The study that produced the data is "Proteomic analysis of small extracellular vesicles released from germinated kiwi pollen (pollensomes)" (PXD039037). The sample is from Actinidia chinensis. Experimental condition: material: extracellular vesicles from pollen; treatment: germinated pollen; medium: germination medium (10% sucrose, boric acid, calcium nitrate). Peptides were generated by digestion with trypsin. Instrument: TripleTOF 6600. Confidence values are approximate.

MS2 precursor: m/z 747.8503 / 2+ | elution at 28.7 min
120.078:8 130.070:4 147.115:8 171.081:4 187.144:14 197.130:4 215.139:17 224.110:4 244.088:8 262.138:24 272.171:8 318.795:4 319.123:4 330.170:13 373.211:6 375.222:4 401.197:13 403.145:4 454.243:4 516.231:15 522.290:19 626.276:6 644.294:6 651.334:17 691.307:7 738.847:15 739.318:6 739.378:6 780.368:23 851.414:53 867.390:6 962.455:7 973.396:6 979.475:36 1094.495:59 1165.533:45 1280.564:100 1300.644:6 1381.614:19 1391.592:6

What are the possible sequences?
  LTDADQAEEFIDK	99%

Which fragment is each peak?
120.078 is imm(F), 147.115 is y_1, 187.144 is a_2, 197.130 is b_2-18, 215.139 is b_2, 262.138 is y_2, 330.170 is b_3, 375.222 is y_3, 401.197 is b_4, 403.145 is TDAD internal, 516.231 is b_5, 522.290 is y_4, 626.276 is b_6-18, 644.294 is b_6, 651.334 is y_5, 691.307 is y_12^2, 738.847 is precursor-18^2, 780.368 is y_6, 851.414 is y_7, 962.455 is y_8-17, 973.396 is b_9, 979.475 is y_8, 1094.495 is y_9, 1165.533 is y_10, 1280.564 is y_11, 1381.614 is y_12